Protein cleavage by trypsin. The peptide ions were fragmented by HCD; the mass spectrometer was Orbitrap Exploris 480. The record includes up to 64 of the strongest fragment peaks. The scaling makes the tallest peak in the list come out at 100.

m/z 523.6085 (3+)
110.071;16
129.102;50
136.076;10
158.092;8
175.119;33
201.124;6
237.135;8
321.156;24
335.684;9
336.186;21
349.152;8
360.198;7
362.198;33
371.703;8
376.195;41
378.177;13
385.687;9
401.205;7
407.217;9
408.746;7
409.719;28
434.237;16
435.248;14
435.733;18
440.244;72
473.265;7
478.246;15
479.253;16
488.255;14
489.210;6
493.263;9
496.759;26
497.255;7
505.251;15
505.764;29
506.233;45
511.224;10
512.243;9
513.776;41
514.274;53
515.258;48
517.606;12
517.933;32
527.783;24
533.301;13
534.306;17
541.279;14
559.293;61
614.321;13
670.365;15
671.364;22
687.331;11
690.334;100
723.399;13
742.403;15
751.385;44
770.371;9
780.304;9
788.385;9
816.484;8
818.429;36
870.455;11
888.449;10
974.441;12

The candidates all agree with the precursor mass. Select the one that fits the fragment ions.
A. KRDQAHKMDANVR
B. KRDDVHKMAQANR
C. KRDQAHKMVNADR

KRDDVHKMAQANR, choice B. b and y ions that find a matching peak: 1 for A, 16 for B and 1 for C.

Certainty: 0.99
Interpreted peaks:
| m/z | ion |
|---|---|
| 175.119 | y_1 |
| 360.198 | y_3 |
| 488.255 | y_4 |
| 559.293 | y_5 |
| 690.334 | y_6 |
| 818.429 | y_7 |
| 409.719 | y_7^2 |
| 478.246 | y_8^2 |
| 527.783 | y_9^2 |
| 515.258 | b_4 |
| 614.321 | b_5 |
| 751.385 | b_6 |
| 376.195 | b_6^2 |
| 440.244 | b_7^2 |
| 505.764 | b_8^2 |
| 541.279 | b_9^2 |
| 158.092 | y_1-NH3 |
| 401.205 | y_7-NH3^2 |
| 496.759 | b_8-H2O^2 |
| 517.606 | precursor-H2O^3 |
| 517.933 | precursor-NH3^3 |
| 237.135 | internal-VH |
| 110.071 | Imm-H |
Apparently also in the isolation window: SSGAAHVASTR [z=2] - y_4 434.237, b_6 511.224, y_5 533.301, y_6 670.365